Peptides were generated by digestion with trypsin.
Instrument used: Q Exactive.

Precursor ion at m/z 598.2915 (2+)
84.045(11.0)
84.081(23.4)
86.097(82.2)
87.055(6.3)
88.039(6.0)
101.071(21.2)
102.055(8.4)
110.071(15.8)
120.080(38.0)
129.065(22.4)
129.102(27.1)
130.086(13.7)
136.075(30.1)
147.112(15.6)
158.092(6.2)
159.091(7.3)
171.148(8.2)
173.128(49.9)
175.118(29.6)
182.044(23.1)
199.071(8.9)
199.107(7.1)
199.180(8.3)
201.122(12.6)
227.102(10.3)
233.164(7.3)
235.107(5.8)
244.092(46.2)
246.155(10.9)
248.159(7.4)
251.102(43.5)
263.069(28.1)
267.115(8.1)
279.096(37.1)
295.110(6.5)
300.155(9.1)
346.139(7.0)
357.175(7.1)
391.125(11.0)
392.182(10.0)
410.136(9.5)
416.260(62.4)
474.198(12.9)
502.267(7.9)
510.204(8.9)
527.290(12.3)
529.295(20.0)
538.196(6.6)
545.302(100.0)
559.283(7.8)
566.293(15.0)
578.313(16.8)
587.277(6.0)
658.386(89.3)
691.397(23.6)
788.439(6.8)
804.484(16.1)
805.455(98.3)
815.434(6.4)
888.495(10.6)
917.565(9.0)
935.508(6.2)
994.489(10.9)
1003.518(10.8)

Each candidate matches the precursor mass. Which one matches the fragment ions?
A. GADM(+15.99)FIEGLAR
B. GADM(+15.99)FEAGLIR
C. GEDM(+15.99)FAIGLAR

Candidate A: GADM(+15.99)FIEGLAR. For the b and y ions, the match counts are 10 for A, 7 for B and 3 for C.

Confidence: 99%
Fragment assignments:
84.05 immonium E-H2O
86.10 immonium L/I
88.04 immonium D
101.07 a2
102.06 immonium E
120.08 immonium F
129.07 b2
158.09 y1-NH3
175.12 y1
244.09 b3
246.16 y2
263.07 DM(+15.99) internal
267.12 M(+15.99)F-CO internal
295.11 M(+15.99)F internal
300.16 IEG internal
391.13 b4
410.14 DM(+15.99)F internal
416.26 y4
474.20 b5-CH4SO
527.29 y5-H2O
538.20 b5
545.30 y5
566.29 prec-CH4SO++
587.28 b6-CH4SO
658.39 y6
805.46 y7
888.50 y8-CH4SO
1003.52 y9-CH4SO
Likely co-fragmented peptide: DYLILSSGVTK, charge 2, m/z 598.33; its peaks: y1 147.11, y2 248.16, b2 279.10, b3 392.18, y6 578.31, y7 691.40, y8 804.48, y9 917.57